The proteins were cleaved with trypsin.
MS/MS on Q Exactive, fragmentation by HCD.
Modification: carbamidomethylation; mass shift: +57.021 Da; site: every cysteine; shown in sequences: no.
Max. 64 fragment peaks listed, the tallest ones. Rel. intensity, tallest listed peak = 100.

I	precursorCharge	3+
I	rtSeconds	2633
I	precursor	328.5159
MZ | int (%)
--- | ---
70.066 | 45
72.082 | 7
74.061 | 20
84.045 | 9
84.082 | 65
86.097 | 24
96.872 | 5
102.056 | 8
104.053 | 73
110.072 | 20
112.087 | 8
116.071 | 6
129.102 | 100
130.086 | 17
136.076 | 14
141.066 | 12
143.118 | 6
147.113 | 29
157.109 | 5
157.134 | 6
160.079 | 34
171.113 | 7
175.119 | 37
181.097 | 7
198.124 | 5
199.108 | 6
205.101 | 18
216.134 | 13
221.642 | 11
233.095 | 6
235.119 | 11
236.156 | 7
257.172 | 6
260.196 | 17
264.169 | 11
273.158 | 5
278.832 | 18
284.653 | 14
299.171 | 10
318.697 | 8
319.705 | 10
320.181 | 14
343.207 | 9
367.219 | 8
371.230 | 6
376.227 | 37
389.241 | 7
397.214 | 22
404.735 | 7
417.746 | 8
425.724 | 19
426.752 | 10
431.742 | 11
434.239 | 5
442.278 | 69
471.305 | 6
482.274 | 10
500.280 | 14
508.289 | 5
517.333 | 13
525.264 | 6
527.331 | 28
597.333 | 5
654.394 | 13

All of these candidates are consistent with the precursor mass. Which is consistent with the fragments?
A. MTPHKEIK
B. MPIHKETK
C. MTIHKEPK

MTPHKEIK, listed as A. Matched ions (b and y): 9 for A, 3 for B and 5 for C.

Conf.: 99%
Explained peaks: 147.11 [y1], 74.06 [y1²⁺], 260.20 [y2], 389.24 [y3], 517.33 [y4], 654.39 [y5], 376.23 [y6²⁺], 426.75 [y7²⁺], 233.10 [b2], 129.10 [y1-H2O], 130.09 [y1-NH3], 371.23 [y3-H2O], 318.70 [y5-H2O²⁺], 367.22 [y6-H2O²⁺], 417.75 [y7-H2O²⁺], 205.10 [a2], 508.29 [internal HKEI], 70.07 [imm P], 84.05 [imm E-H2O], 84.08 [imm K-NH3], 86.10 [imm L/I], 102.06 [imm E], 104.05 [imm M], 110.07 [imm H]